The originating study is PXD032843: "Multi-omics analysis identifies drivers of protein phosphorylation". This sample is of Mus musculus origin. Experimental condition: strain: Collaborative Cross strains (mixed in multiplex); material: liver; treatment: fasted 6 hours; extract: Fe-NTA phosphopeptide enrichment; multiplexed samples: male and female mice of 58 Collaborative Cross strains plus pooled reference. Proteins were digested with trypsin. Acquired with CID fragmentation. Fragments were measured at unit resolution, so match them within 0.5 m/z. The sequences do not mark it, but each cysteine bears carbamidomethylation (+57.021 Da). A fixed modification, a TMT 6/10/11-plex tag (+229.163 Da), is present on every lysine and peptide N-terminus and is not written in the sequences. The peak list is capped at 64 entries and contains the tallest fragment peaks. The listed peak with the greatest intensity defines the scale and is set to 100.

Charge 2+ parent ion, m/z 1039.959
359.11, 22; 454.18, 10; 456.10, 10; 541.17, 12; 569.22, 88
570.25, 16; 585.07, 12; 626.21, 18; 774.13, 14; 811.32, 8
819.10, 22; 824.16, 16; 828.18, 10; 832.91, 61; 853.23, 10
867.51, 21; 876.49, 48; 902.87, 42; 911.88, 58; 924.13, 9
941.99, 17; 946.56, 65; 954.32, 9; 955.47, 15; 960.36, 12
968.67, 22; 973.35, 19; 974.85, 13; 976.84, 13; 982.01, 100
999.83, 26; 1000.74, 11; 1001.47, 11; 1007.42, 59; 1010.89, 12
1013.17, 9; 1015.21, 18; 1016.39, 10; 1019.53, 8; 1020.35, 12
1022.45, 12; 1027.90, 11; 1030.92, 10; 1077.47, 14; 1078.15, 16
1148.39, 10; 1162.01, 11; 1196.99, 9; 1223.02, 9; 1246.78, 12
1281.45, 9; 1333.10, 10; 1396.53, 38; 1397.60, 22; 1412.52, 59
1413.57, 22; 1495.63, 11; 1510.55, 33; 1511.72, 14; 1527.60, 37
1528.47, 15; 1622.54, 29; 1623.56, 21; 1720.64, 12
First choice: EPLPPFENQDMHSAS[Phospho]A (more likely than not); EPLPPFENQDMHS[Phospho]ASA (less likely)
Too few site-determining ions to place the modification firmly.
From protein: Phosphatidate phosphatase LPIN1 (Lpin1, Q91ZP3); Residues: 909-924; Taxon: Mus musculus
Fragment annotation for the leading candidate:
y13	1510.55
y15	1720.64
b1	359.11
b2	456.10
b3	569.22
b9	1281.45
b10	1396.53
b11	1527.60
b12++	832.91
b13++	876.49
b14++	911.88
y5-H3PO4	454.18
y8-H3PO4	828.18
y13-H3PO4	1412.52
y15-H3PO4	1622.54
b15-H3PO4++	946.56
a3	541.17
y6-H3PO4 or y10++	585.07
parent-H2O++	1030.92
b3 iso1	570.25
b10 iso1	1397.60
y13 iso1	1511.72
b11 iso1	1528.47